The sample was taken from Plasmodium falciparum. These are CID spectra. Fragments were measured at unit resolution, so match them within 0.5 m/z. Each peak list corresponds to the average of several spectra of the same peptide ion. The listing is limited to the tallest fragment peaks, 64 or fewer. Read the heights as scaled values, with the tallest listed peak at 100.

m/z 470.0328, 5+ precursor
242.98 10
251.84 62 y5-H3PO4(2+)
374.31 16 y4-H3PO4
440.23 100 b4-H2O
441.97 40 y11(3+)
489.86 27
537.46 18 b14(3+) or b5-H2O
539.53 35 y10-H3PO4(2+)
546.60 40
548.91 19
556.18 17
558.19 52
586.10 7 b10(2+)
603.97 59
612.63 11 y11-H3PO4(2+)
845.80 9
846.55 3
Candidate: TRSLPDRTPFHTSLHQGTS[Phospho]K
Certainty: very weak, 20%
Next best: TRSLPDRTPFHTS[Phospho]LHQGTSK (very weak, 15%); TRS[Phospho]LPDRTPFHTSLHQGTSK (very weak, 15%); TRSLPDRTPFHTSLHQGT[Phospho]SK (very weak, 10%); another sequence or form (weak, 40%)